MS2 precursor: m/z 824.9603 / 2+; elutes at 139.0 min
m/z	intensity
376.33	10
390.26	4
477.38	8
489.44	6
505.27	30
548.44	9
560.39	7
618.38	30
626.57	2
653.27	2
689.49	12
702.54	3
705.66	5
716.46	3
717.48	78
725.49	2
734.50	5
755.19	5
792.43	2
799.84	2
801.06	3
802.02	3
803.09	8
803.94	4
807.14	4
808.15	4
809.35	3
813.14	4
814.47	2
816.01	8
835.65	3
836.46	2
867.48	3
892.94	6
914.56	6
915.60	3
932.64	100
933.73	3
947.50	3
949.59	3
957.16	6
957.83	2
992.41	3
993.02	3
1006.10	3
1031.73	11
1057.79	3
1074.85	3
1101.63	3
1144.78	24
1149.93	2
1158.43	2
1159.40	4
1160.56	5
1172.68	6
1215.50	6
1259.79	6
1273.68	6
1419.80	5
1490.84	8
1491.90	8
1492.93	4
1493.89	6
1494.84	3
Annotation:
mz,ion
932.64,y6
717.48,b4
618.38,b3
505.27,b2
1144.78,y8
689.49,a4
1031.73,y7
376.33,y1
548.44,y3
816.01,prec-H2O 2+
1172.68,b8
1273.68,b9
1259.79,y9
914.56,y6-H2O
734.50,y4
390.26,b1
933.73,y6 iso1
1101.63,b7
835.65,y5
716.46,y4-H2O
814.47,b5
Peptide candidates: {"(+229.16)-C(+57.02)DLVPTWATK(+229.16)": "99%"}
Elemental formula: C69[13C]8H123N15[15N]2O20S
Precursor error: +0.0 ppm
Explained intensity: 67%
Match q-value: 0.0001
Protein match: Nucleolar GTP-binding protein 2 (GNL2, Q13823)
Observed mass: 1647.906 Da
Residues the ladder does not order: none

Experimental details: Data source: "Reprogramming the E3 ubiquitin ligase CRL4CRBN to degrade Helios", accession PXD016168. This one is from Homo sapiens. Recorded for this sample: run type: fraction series; strain: Jurkat; material: cells; health: T-cell acute lymphoblastic leukemia cell line; time: 4 hours; tmt channels: vehicle (DMSO) x3, ALV1 1 µM, ALV2 1 µM; fraction: 14. Enzyme used for proteolysis: trypsin. For these measurements the instrument was Orbitrap Fusion Lumos and fragmentation was done by CID. Fragment tolerance: 0.5 m/z.